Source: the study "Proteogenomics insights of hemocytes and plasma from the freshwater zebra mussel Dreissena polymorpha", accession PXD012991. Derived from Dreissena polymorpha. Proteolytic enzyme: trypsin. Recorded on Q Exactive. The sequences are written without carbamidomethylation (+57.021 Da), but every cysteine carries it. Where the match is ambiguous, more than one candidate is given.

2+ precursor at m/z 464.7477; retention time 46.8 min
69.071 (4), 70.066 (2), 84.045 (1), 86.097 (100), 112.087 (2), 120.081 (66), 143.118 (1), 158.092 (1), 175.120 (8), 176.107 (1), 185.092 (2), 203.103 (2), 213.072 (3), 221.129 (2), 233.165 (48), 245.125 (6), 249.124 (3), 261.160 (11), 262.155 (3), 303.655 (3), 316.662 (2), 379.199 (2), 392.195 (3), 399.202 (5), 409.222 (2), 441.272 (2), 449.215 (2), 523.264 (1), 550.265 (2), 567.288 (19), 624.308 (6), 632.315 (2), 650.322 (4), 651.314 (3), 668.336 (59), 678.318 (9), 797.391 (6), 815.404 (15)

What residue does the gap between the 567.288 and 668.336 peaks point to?
Subtraction gives 101.048, which matches the residue mass of threonine (T) (101.048).

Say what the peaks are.
y1 +R (175.120) | y3 +FS (409.222) | y5 +TG (567.288) | y6 +T (668.336) | y7 +F (815.404) | b2 +IF (261.160) | y1-NH3 (158.092) | y2-NH3 (245.125) | y3-NH3 (392.195) | y4-NH3 (449.215) | y5-NH3 (550.265) | y6-H2O (650.322) | y6-NH3 (651.314) | y7-H2O (797.391) | y7-H2O²⁺ (399.202) | a2 (233.165) | internal-TT-H2O (185.092) | internal-TT (203.103) | internal-FT-CO (221.129) | internal-FT (249.124) | L/I immonium (86.097) | R-NH3 immonium (112.087) | F immonium (120.081)

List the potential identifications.
IFTTGFSR (99%)

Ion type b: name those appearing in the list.
b2.